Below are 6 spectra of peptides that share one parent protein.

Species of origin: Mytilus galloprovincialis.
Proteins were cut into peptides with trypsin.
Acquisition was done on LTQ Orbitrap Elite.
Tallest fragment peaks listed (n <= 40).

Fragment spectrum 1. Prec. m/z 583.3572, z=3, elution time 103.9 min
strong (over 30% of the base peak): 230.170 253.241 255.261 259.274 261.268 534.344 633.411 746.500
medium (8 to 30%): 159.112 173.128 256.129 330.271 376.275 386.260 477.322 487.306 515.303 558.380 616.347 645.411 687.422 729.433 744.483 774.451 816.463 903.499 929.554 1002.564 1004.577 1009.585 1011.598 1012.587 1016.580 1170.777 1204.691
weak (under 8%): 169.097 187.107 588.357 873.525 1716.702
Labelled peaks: y3 (534.344) | y4 (633.411) | tag ion (230.170) | y5 (746.500) | b7 (1002.564) | y1 (376.275) | internal-K[+229.1629]EE (616.347) | a2 (159.112) | internal-SIK[+229.1629] (558.380) | b3-H2O (256.129) | y2 (477.322) | internal-SIK[+229.1629]E (687.422) | internal-IK[+229.1629]EE (729.433) | internal-SSIK[+229.1629] (645.411) | b5 (744.483) | y7 (1004.577) | b2-H2O (169.097) | b2 (187.107) | b6 (873.525)
Matches:
  VSSIK[+229.1629]EELVGTK[+229.1629]	0.99

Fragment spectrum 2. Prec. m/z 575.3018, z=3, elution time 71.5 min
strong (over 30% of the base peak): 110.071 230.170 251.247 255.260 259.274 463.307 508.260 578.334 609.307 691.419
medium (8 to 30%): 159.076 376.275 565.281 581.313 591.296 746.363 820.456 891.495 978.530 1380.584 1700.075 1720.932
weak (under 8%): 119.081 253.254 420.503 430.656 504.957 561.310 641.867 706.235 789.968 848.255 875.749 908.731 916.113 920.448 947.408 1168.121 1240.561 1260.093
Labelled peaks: b3 (609.307) | y3 (578.334) | immonium H (110.071) | b2 (508.260) | y2 (463.307) | y4 (691.419) | tag ion (230.170) | y1 (376.275) | y5 (820.456) | y6 (891.495) | a3 (581.313) | b3-H2O (591.296) | b4 (746.363) | y7 (978.530) | internal-SA (159.076) | y3-NH3 (561.310)
Matches:
  [+229.1629]-YDTHSAELN[+0.9840]SK[+229.1629]	0.99

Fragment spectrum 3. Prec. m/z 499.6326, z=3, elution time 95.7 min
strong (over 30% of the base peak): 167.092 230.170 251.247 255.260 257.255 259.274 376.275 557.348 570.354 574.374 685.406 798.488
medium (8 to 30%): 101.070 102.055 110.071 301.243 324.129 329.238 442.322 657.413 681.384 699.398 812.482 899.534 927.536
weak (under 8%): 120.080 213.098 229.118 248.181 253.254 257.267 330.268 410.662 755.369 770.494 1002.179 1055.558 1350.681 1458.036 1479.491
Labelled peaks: b3 (557.348) | b4 (685.406) | tag ion (230.170) | y1 (376.275) | y2 (570.354) | b5 (798.488) | y3 (699.398) | b1 (329.238) | a4 (657.413) | b6 (927.536) | b2 (442.322) | immonium Q (101.070) | y3-H2O (681.384) | a1 (301.243) | immonium E (102.055) | a6 (899.534) | immonium H (110.071) | internal-EH[+57.0215] (324.129) | y4 (812.482) | a5 (770.494) | y6 (1055.558) | internal-ID (229.118)
Matches:
  [+229.1629]-VIDQLEH[+57.0215]K[+229.1629]	0.90

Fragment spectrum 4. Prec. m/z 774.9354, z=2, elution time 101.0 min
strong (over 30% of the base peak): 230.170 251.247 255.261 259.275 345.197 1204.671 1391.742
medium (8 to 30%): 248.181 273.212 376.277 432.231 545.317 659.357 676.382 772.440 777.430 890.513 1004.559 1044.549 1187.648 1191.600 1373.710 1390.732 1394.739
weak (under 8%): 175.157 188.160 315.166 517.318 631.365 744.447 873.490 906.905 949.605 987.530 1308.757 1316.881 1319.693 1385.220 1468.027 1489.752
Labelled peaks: b1 (345.197) | tag ion (230.170) | y9 (1204.671) | b4 (659.357) | y5 (777.430) | y4 (676.382) | y7 (1004.559) | b5 (772.440) | b8 (1044.549) | b2 (432.231) | y1 (376.277) | y6 (890.513) | y9-NH3 (1187.648) | b3 (545.317) | a5 (744.447) | b6 (873.490) | a4 (631.365) | a3 (517.318) | y7-NH3 (987.530) | internal-SLN (315.166)
Matches:
  [+229.1629]-N[+0.9840]SLNLTGNEK[+229.1629]	0.99

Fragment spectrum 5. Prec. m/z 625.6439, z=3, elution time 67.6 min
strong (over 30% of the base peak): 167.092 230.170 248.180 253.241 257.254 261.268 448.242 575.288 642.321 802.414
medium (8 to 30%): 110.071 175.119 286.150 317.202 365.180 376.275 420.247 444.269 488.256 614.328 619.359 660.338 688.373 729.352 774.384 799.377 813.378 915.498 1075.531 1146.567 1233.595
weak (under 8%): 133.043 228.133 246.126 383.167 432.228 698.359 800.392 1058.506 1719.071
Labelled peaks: b2 (448.242) | y7 (802.414) | y5 (575.288) | b3 (642.321) | tag ion (230.170) | y6 (688.373) | y8 (915.498) | y9 (1075.531) | b1 (317.202) | y10 (1146.567) | y11 (1233.595) | a2 (420.247) | immonium H (110.071) | y1 (175.119) | y4 (488.256) | a3 (614.328) | b4 (729.352) | b4++ (365.180) | y2-NH3 (286.150) | b5 (800.392) | internal-LN (228.133) | immonium C(cam) (133.043) | y9-NH3 (1058.506)
Matches:
  [+229.1629]-SMH[+57.0215]SAC[+57.0215]LNLSANQR	0.90

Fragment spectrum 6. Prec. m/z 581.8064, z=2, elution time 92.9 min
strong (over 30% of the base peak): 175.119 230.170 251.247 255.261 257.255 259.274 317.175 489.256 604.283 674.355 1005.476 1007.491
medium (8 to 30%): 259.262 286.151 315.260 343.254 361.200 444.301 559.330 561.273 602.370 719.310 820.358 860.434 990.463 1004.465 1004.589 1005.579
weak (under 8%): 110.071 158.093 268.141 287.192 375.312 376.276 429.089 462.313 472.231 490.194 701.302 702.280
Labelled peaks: b4 (674.355) | tag ion (230.170) | y3 (489.256) | y4 (604.283) | y1 (175.119) | b3 (559.330) | y6 (820.358) | b1 (343.254) | y5 (719.310) | b2 (444.301) | a1 (315.260) | b5 (860.434) | y2-NH3 (286.151) | y1-NH3 (158.093) | y3-NH3 (472.231) | y5-H2O (701.302) | y5-NH3 (702.280)
Matches:
  [+229.1629]-LTN[+0.9840]DWQR	0.99

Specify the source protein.
Rootletin (MGAL_10B030738, A0A8B6DTX0).